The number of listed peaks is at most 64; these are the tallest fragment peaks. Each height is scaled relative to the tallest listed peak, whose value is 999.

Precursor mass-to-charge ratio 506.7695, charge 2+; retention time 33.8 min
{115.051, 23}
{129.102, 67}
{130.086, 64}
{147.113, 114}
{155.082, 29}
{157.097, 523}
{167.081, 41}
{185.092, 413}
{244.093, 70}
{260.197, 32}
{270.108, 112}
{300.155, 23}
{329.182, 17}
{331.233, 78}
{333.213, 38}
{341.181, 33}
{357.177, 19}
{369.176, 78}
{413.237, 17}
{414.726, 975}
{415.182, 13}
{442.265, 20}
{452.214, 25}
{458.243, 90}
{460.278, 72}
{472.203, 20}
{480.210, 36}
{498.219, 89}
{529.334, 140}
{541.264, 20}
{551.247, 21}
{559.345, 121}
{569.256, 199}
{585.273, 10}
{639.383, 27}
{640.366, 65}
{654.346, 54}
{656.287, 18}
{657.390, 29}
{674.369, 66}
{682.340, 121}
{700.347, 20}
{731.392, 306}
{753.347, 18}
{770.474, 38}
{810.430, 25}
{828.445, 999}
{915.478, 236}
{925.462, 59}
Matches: {"PSPGDVEAIK": 0.99}
Modified residues: none; Precursor mass error: +0.8 ppm; Bond coverage: 9 of 9; Protein: U2 small nuclear ribonucleoprotein A' (SNRPA1, P09661); Residues: 196-205; Observed mass: 1011.524 Da; Order not fixed by the main ion series: none
Peak labels: y1 = 147.113, y2 = 260.197, y3 = 331.233, y4 = 460.278, y5 = 559.345, y6 = 674.369, y7 = 731.392, y8 = 828.445, y8^2+ = 414.726, y9 = 915.478, y9^2+ = 458.243, b2 = 185.092, b8 = 753.347, y1-H2O = 129.102, y1-NH3 = 130.086, y4-H2O = 442.265, y8-H2O = 810.430, b2-H2O = 167.081, a2 = 157.097, PG internal = 155.082, PGD internal = 270.108, VEA internal = 300.155, PGDV internal = 369.176, VEAI internal = 413.237, DVEA internal = 415.182, PGDVE internal = 498.219, PGDVEA internal = 569.256

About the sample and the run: The analysed material came from Homo sapiens. Method used for fragmentation: HCD.